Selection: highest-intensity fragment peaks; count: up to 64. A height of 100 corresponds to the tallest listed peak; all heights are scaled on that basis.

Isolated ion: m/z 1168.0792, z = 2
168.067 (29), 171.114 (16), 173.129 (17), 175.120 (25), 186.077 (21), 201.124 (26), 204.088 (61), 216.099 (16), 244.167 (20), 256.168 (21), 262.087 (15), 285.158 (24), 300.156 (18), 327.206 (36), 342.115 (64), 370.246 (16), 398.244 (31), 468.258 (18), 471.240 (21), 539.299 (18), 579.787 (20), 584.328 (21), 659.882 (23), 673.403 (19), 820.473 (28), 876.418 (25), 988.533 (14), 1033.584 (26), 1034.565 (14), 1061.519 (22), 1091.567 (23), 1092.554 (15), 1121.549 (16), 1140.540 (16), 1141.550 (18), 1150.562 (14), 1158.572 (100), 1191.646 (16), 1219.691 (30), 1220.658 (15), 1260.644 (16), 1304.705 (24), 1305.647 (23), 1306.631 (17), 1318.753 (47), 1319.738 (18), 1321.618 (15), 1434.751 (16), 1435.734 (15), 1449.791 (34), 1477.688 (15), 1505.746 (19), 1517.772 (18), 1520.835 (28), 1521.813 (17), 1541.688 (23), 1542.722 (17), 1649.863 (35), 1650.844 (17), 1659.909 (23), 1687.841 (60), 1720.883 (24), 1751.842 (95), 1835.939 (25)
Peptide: AALAAWPLGYAEWM[+15.9949]DGQLVEK (90%)
Mods: oxidation on M14 | Calculated monoisotopic mass: 2334.1355 Da | Error: +3.6 ppm | Bond coverage: 8 of 20 | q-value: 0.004 | From protein: Multiple inositol polyphosphate phosphatase 1 (MINPP1, A0A9L0TIY7) | Protein positions: 130-150 | Neutral mass: 2334.144 Da
Peak identities:
b3	256.168
b4	327.206
a5	370.246
b5	398.244
b6	584.328
y6	673.403
y15^2+	876.418
y9	1121.549
y11	1321.618
y13	1541.688
y15-CH4SO	1687.841
y15	1751.842

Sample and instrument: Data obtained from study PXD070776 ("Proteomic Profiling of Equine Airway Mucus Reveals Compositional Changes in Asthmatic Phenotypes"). Species: Equus caballus. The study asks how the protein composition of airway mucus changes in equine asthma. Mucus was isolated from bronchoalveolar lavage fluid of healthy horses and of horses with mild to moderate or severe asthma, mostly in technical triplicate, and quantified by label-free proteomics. Conditions of this sample: material: airway mucus from bronchoalveolar lavage fluid; extract: Alcian Blue precipitated mucus pellet, FASP tryptic digest. Proteolysis: trypsin. The instrument was Q Exactive HF, and the fragmentation method was HCD.